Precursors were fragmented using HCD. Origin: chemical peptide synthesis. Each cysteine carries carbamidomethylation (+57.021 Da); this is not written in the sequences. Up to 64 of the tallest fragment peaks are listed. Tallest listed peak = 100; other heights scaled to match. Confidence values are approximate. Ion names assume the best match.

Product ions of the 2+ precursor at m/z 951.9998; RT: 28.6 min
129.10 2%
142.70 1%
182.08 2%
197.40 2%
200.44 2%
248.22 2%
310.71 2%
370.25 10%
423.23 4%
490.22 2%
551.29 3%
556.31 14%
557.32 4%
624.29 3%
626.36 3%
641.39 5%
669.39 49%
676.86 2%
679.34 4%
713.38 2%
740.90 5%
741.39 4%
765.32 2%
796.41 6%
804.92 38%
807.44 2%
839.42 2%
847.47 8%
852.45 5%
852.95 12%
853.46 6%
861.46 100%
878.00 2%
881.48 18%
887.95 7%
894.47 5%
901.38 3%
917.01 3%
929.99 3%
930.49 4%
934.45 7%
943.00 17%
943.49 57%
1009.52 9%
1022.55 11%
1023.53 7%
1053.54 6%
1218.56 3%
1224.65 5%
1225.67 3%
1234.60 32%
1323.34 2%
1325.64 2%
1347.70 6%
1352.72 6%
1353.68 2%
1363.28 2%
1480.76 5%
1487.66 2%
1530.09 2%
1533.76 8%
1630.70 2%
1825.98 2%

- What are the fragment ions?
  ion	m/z
y(1)	182.08
b(4)	370.25
y(3)	423.23
y(4)	551.29
b(6)	556.31
b(7)	669.39
b(13)(2+)	676.86
y(5)	679.34
b(14)(2+)	740.90
b(15)-NH3(2+)	796.41
b(15)(2+)	804.92
y(6)	807.44
y(15)(2+)	852.45
b(16)-NH3(2+)	852.95
b(16)(2+)	861.46
b(9)	881.48
y(16)(2+)	887.95
y(7)	894.47
prec-H2O(2+)	943.00
prec-NH3(2+)	943.49
b(10)	1009.52
b(12)	1224.65
y(10)	1234.60
y(11)	1347.70
b(13)	1352.72
b(14)	1480.76
y(13)	1533.76

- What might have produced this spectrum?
  KAAVGELPDQSKQQQIY (0.99)

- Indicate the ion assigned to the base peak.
  m/z 861.46 is assigned as b(16)(2+), that is, the first 16 residues (KAAVGELPDQSKQQQI), charge 2+.

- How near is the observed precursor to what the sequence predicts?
  From the calculated m/z, 951.9996, an error of +0.2 ppm follows.

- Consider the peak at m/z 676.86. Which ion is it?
  m/z 676.86 is identified as b(13)(2+), representing the first 13 residues (KAAVGELPDQSKQ), charge 2+.

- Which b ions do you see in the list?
  b4, b6, b7, b9, b10, b12, b13, b14, b15 and b16.